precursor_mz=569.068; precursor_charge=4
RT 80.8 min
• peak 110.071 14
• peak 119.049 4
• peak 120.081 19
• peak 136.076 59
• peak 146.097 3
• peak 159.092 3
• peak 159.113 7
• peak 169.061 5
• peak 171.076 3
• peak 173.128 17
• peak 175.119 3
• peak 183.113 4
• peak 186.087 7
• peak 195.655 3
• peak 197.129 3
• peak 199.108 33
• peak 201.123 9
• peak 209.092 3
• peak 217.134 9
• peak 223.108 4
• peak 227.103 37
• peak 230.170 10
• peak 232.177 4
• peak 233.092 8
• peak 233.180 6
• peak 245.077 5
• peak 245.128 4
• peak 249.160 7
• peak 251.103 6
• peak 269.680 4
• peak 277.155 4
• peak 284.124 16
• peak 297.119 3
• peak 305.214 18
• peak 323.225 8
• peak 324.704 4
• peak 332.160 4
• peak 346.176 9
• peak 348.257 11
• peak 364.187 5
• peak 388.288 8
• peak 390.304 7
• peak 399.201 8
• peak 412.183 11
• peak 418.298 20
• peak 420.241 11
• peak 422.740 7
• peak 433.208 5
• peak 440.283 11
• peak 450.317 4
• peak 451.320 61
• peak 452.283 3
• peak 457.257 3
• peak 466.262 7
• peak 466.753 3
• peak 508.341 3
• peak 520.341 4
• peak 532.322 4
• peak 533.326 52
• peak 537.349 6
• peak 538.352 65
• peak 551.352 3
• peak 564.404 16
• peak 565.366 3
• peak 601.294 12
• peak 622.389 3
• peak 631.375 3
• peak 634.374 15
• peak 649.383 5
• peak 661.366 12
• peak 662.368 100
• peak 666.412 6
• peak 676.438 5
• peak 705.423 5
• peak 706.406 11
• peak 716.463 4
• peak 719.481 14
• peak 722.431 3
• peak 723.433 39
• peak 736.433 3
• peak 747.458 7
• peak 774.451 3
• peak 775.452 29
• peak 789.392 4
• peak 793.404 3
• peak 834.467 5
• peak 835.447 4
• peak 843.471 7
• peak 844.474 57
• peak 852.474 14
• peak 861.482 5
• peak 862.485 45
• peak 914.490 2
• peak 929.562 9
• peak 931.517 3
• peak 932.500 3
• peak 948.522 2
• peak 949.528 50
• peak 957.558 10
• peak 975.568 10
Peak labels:
imm. Y	136.076
internal-LS-CO	173.128
internal-LS-H2O	183.113
internal-GQ	186.087
internal-VP	197.129
internal-PE-CO	199.108
internal-LS	201.123
internal-PE-H2O	209.092
internal-YS-CO	223.108
internal-PE	227.103
internal-YS-H2O	233.092
internal-DE	245.077
internal-LY-CO	249.160
internal-YS	251.103
y2(2+)	269.680
internal-LY	277.155
internal-PEG	284.124
cleaved tag	305.214
y3-H2O(2+)	324.704
internal-SLY-H2O	346.176
internal-SLY	364.187
a1	390.304
internal-PEGQ	412.183
b1	418.298
y1	451.320
y6-H2O(2+)	466.262
y6-NH3(2+)	466.753
y2-H2O	520.341
b2	533.326
y2	538.352
a3	634.374
y3-NH3	649.383
b3	662.368
y3	666.412
y4-H2O	705.423
y4-NH3	706.406
y4	723.433
a4	747.458
b4	775.452
y5-H2O	834.467
y5-NH3	835.447
b5-H2O	844.474
y5	852.474
b5	862.485
y6-H2O	931.517
y6-NH3	932.500
y6	949.528
b6-H2O	957.558
b6	975.568
Putative peptide: (+304.21)-IDELSLYSVPEGQSK(+304.21), 0.99
Modifications: a TMTpro tag on the N-terminus and a TMTpro tag on K15; Intensity explained: 74%; Bond coverage: 12 of 14

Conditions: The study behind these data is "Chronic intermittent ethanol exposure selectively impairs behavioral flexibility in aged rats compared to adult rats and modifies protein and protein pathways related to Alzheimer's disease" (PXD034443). Material from Rattus norvegicus was analysed. Recorded for this sample: material: hippocampus; time: aged (70 weeks old at start); tmt mix: ethanol gavage and water gavage rats; fraction: 1. Proteins were subjected to digestion with trypsin. Run on Q Exactive HF.